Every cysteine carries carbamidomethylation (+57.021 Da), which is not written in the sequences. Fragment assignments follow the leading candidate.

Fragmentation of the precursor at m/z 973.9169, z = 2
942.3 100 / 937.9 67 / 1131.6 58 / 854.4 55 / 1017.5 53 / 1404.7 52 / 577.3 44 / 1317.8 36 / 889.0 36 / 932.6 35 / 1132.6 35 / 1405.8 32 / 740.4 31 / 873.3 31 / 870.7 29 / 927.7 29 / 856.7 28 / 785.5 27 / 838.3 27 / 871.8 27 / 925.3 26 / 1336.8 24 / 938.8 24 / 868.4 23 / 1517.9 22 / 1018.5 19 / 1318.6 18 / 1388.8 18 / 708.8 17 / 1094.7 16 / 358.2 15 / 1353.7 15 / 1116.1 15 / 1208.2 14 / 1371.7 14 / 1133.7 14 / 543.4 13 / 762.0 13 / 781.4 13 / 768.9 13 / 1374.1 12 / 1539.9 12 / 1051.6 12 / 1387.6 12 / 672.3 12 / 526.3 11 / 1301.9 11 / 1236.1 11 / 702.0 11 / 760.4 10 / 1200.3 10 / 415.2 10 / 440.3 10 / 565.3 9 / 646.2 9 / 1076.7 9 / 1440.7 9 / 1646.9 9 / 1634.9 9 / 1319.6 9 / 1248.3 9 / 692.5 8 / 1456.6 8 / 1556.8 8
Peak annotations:
- 577.3: y5
- 740.4: y6 +Y
- 854.4: y7 +N
- 1017.5: y8 +Y
- 1131.6: y9 +N
- 1317.8: y10 +W
- 1404.7: y11 +S
- 1517.9: y12 +L
- 543.4: b5
- 1387.6: y11-NH3
- 526.3: b5-NH3
- 1076.7: b9-NH3
- 1353.7: b11-NH3
- 1018.5: y8 isotope
- 1132.6: y9 isotope
- 1318.6: y10 isotope
- 1405.8: y11 isotope
Top hit: GPM(ox)QLSWNYNYGQCGR
Confidence: 0.98
PTMs: oxidation on M3; Chemical formula: C83H119N25O26S2; Theoretical neutral mass: 1945.8200 Da; Mass error: -0.4 ppm; Backbone bonds with an ion: 8 of 15; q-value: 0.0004

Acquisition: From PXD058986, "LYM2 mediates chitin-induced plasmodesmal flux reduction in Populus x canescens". The origin of the sample is Populus tremula x Populus alba. Experimental condition: strain: INRA 717-1B4; material: leaf; extract: chitin bead affinity pull-down, SDS-PAGE gel slice in-gel tryptic digest. Protein cleavage by trypsin. The experiment used LTQ Orbitrap Velos as its mass spectrometer. Expect fragment mass errors of up to 0.5 m/z.